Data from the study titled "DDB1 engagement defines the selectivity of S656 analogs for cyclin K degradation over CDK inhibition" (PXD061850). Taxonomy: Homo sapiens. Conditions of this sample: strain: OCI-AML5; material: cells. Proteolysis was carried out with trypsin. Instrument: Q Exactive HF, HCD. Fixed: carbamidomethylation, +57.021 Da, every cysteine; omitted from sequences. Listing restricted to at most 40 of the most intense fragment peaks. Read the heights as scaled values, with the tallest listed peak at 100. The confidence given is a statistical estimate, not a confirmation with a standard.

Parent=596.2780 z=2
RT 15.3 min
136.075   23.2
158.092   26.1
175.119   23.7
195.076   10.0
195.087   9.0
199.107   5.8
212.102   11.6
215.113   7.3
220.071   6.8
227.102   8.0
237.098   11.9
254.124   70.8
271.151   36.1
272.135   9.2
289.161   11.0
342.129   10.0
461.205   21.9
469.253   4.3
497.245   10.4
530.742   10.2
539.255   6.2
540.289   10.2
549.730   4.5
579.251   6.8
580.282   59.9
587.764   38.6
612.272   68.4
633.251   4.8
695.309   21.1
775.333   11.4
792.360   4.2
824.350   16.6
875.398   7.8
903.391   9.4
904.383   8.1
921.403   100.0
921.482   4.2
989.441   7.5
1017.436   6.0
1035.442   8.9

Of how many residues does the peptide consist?
Residue count: 10.

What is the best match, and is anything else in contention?
NRPEDYQGGR (secure)

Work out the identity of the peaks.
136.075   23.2 imm. Y
158.092   26.1 y1-NH3
175.119   23.7 y1
195.076   10.0 ?
195.087   9.0 ?
199.107   5.8 int(PE-CO)
212.102   11.6 ?
215.113   7.3 y2-NH3
220.071   6.8 ?
227.102   8.0 int(PE)
237.098   11.9 ?
254.124   70.8 b2-NH3
271.151   36.1 b2
272.135   9.2 y3-NH3
289.161   11.0 y3
342.129   10.0 int(PED)
461.205   21.9 y8²⁺
469.253   4.3 a4
497.245   10.4 b4
530.742   10.2 y9-NH3²⁺
539.255   6.2 y9²⁺
540.289   10.2 ?
549.730   4.5 ?
579.251   6.8 ?
580.282   59.9 y5
587.764   38.6 parent-NH3²⁺
612.272   68.4 b5
633.251   4.8 int(PEDYQ)
695.309   21.1 y6
775.333   11.4 b6
792.360   4.2 ?
824.350   16.6 y7
875.398   7.8 a7
903.391   9.4 b7
904.383   8.1 y8-NH3
921.403   100.0 y8
921.482   4.2 ?
989.441   7.5 a9
1017.436   6.0 b9
1035.442   8.9 ?

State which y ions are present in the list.
y1, y3, y5, y6, y7, y8 and y9.

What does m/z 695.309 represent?
At m/z 695.309 the ion is y6, which denotes the last 6 residues (DYQGGR), charge 1+.

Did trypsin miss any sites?
No, none.

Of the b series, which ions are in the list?
b2, b4, b5, b6, b7 and b9.